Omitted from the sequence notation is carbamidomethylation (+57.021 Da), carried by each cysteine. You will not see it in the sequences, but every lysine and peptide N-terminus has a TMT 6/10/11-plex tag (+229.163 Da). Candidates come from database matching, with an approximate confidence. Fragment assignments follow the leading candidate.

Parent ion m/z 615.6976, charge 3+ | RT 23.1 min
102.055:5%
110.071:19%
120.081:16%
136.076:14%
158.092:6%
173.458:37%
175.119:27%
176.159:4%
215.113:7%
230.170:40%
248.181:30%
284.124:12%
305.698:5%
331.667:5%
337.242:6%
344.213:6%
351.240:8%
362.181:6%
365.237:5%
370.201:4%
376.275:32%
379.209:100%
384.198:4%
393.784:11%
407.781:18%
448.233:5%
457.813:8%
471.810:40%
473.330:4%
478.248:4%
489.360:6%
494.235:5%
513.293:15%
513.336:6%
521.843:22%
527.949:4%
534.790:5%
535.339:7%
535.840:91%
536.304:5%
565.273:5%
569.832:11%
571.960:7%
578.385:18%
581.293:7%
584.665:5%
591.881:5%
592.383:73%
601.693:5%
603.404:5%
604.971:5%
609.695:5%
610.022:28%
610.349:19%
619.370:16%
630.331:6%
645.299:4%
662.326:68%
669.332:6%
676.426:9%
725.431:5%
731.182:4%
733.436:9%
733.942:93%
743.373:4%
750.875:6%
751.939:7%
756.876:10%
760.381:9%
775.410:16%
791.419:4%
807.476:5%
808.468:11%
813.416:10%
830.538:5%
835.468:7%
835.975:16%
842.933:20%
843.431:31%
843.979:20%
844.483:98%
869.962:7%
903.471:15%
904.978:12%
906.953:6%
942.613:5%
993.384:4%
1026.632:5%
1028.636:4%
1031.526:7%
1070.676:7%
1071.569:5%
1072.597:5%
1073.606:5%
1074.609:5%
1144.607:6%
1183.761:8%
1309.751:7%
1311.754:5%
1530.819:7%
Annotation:
- y_1, 175.119
- y_3, 379.209
- y_4, 494.235
- y_5, 565.273
- y_6, 662.326
- y_6++, 331.667
- y_7, 775.410
- y_8, 903.471
- y_9, 1031.526
- y_10, 1144.607
- b_1, 344.213
- b_2++, 351.240
- b_3++, 407.781
- b_4, 942.613
- b_4++, 471.810
- b_5, 1070.676
- b_5++, 535.840
- b_6, 1183.761
- b_6++, 592.383
- b_8++, 676.426
- b_9++, 733.942
- b_10++, 807.476
- y_1-NH3, 158.092
- y_2-NH3, 215.113
- y_3-NH3, 362.181
- y_6-NH3, 645.299
- b_9-NH3++, 725.431
- p-H2O+++, 609.695
- p-NH3+++, 610.022
- internal PAD, 284.124
- immonium F, 120.081
- intact tag, 230.170
Peptide matches:
1. NKLQQLPADFGR, 0.99
PTMs: only the fixed ones
Bonds covered: 11 of 11
Protein: Leucine-rich repeat-containing protein 59 (LRRC59, Q96AG4)
Position in protein: 72-83
Species: Homo sapiens
Measured neutral mass: 1844.071 Da
Stretches of unproven order: none

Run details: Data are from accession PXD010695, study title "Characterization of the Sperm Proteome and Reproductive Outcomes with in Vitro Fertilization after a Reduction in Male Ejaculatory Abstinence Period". Source species: Homo sapiens. Recorded for this sample: material: sperm from semen; clinical group: normal. Protease for the digest: trypsin. Fragmentation by HCD; spectra measured on Orbitrap Fusion.